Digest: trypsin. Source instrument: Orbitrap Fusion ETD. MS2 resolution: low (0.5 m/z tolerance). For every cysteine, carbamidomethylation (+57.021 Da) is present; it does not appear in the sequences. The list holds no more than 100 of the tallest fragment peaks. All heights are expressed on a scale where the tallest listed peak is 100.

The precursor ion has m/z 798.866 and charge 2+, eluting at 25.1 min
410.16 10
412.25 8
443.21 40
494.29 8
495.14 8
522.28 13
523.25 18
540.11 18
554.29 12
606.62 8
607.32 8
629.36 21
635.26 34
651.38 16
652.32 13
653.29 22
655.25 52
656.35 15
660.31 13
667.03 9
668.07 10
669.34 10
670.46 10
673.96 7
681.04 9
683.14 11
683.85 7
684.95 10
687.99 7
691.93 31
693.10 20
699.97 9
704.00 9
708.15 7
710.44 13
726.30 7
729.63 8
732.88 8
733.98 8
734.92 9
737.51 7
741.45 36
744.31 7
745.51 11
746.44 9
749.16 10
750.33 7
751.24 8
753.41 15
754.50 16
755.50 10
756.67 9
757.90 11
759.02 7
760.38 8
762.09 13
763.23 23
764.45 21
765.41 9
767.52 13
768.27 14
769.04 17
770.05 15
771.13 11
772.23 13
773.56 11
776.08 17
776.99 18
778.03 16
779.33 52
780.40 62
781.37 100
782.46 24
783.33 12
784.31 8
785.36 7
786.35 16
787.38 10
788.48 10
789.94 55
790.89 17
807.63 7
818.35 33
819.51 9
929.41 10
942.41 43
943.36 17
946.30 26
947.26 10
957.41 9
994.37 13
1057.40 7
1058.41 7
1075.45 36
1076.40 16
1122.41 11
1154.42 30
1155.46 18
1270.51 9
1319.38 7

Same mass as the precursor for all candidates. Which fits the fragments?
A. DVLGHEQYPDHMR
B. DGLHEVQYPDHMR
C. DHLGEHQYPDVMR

Choose A, DVLGHEQYPDHMR. Series b and y, matched ions: 15 for A, 12 for B and 3 for C.

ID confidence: 99%
Peak assignments:
y3 443.21
y5 655.25
y6 818.35
y7 946.30
y8 1075.45
y10++ 635.26
y11++ 691.93
y12++ 741.45
b5 522.28
b6 651.38
b7 779.33
b8 942.41
b10 1154.42
y7-NH3 929.41
y8-H2O 1057.40
y8-NH3 1058.41
a5 494.29
precursor-H2O++ 789.94
y5 isotope 656.35
y6 isotope 819.51
b8 isotope 943.36
y7 isotope 947.26
y8 isotope 1076.40
b10 isotope 1155.46